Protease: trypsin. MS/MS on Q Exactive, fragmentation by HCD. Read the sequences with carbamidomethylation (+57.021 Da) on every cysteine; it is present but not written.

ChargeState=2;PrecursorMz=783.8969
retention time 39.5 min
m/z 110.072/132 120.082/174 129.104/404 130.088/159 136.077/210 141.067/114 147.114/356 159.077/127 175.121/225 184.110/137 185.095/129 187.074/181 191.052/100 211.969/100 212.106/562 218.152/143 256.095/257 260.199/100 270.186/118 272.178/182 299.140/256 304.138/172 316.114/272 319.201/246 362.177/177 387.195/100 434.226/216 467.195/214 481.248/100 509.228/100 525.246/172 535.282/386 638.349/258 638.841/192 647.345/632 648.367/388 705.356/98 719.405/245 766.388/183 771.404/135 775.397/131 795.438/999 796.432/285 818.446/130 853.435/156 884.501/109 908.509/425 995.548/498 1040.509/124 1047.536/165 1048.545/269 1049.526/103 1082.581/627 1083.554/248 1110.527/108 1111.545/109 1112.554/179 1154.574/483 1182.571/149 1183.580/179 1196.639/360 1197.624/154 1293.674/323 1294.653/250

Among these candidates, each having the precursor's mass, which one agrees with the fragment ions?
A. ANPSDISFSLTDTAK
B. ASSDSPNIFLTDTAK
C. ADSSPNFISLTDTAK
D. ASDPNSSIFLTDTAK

Candidate D. How many b and y ions does each candidate match? 7 for A, 9 for B, 10 for C and 14 for D.

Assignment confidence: confident
Identified fragments: 147.114 (y1 +K), 218.152 (y2 +A), 319.201 (y3 +T), 434.226 (y4 +D), 535.282 (y5 +T), 648.367 (y6 +L), 795.438 (y7 +F), 908.509 (y8 +I), 995.548 (y9 +S), 1082.581 (y10 +S), 1196.639 (y11 +N), 1293.674 (y12 +P), 647.345 (y12^2), 159.077 (b2 +AS), 129.104 (y1-18), 130.088 (y1-17), 638.349 (y12-18^2), 638.841 (y12-17^2), 141.067 (b2-18), 256.095 (b3-18), 467.195 (b5-18), 184.110 (internal PN-28), 212.106 (internal PN), 299.140 (internal PNS), 120.082 (immonium F)